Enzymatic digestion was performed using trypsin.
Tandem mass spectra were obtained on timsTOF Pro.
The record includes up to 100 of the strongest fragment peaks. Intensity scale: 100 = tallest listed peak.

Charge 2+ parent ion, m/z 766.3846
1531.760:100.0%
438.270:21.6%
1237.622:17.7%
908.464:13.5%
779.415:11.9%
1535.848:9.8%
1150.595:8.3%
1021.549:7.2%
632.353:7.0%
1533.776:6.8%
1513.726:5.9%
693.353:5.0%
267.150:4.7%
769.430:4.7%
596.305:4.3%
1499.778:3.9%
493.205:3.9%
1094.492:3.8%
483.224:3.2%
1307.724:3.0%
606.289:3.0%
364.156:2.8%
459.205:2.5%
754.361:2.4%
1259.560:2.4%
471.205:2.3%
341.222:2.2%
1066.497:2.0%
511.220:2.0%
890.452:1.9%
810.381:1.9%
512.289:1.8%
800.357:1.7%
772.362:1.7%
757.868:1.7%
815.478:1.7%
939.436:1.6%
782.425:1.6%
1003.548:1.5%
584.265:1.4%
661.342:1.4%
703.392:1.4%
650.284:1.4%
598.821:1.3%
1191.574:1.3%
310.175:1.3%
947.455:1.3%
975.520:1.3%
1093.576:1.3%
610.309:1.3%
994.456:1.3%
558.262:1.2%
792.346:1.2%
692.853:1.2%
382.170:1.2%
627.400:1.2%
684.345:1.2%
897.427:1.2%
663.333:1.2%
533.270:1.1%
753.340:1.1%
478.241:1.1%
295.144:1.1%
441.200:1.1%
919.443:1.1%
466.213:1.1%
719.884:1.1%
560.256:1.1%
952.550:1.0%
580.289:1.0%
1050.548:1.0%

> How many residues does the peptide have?
Its length is 13 residues.

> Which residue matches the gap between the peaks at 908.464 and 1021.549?
The gap is 113.085, which matches leucine or isoleucine (L/I), residue mass 113.084.

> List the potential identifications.
FFSELEFGHPPPK (99%)

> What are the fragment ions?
{"1531.760": "p", "438.270": "y4", "1237.622": "y11", "908.464": "y8", "779.415": "y7", "1150.595": "y10", "1021.549": "y9", "632.353": "y6", "267.150": "a2", "493.205": "b4-H2O", "1094.492": "b9", "483.224": "a4", "606.289": "b5-H2O", "341.222": "y3", "1066.497": "a9", "511.220": "b4", "890.452": "y8-H2O", "757.868": "p-NH3++", "939.436": "b8-H2O", "1003.548": "y9-H2O", "610.309": "y11-H2O++", "692.853": "y12++", "382.170": "b3", "684.345": "y12-NH3++", "753.340": "b6", "295.144": "b2"}

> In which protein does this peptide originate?
Isoform 2 of Sorbin and SH3 domain-containing protein 2 (Sorbs2, Q3UTJ2-2), residues 395 to 407 (shared; other genes: 1).

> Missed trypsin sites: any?
There are none.

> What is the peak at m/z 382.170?
Assignment for m/z 382.170: b3, i.e. the first 3 residues (FFS), charge 1+.